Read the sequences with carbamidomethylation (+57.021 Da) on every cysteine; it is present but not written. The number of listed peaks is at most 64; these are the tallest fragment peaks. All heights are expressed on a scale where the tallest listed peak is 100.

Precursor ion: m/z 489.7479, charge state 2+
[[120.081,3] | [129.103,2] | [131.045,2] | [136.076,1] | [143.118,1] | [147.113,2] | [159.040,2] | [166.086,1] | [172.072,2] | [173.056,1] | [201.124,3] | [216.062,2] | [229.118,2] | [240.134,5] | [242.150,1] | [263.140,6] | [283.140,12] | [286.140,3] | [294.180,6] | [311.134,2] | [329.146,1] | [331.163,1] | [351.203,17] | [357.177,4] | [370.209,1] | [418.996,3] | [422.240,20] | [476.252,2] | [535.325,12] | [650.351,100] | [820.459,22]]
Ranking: {"(+43.01)-DGIDLAGFK": "85%"}
PTMs: carbamylation on the N-terminus
Molecular formula: C43H67N11O15
Theoretical neutral mass: 977.4818 Da
Explained intensity: 85%
Bond coverage: 8 of 8
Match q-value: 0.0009
Source protein: Collagen alpha-1(XIV) chain (COL14A1, Q05707)
Position in protein: 1223-1231
Taxon: Homo sapiens
Explained peaks: 147.113 is y1, 294.180 is y2, 351.203 is y3, 422.240 is y4, 535.325 is y5, 650.351 is y6, 820.459 is y8, 159.040 is b1, 216.062 is b2, 329.146 is b3, 129.103 is y1-H2O, 311.134 is b3-H2O, 131.045 is a1, 201.124 is int ID-CO, 229.118 is int ID, 242.150 is int LAG, 286.140 is int GID, 357.177 is int DLAG, 120.081 is imm(F)

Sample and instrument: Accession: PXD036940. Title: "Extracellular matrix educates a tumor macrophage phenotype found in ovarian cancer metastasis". The sample was prepared from Homo sapiens. Conditions of this sample: clinical group: ovarian cancer metastasis; extract: ECM enrichment, urea solubilization, trypsin digest. enzyme=trypsin. The instrument used was Q Exactive.